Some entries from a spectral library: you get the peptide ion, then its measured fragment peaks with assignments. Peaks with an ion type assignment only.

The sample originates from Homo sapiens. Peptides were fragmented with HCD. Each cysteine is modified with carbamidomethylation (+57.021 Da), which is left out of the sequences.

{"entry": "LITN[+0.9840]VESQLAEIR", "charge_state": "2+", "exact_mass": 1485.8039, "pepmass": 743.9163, "masses": [175.120, 199.182, 201.125, 215.140, 217.084, 227.177, 229.119, 288.205, 316.152, 328.223, 330.168, 417.249, 425.243, 429.237, 443.253, 445.194, 488.286, 542.322, 601.371, 729.427, 734.909, 816.466, 927.494, 945.508, 1044.582, 1159.608, 1242.646, 1243.615, 1260.654], "heights": [15, 93, 2, 3, 11, 44, 4, 22, 17, 7, 3, 11, 3, 10, 13, 5, 22, 4, 24, 14, 4, 51, 5, 83, 32, 31, 4, 4, 100], "ion": ["y1", "a2", "VE-CO internal", "IT internal", "TN[+0.9840] internal", "b2", "VE internal", "y2", "TN[+0.9840]V internal", "b3", "ITN[+0.9840] internal", "y3", "b4-H2O", "ITN[+0.9840]V internal", "b4", "TN[+0.9840]VE internal", "y4", "b5", "y5", "y6", "precursor-H2O++", "y7", "y8-H2O", "y8", "y9", "y10", "y11-H2O", "y11-NH3", "y11"]}
Reliability: 0.99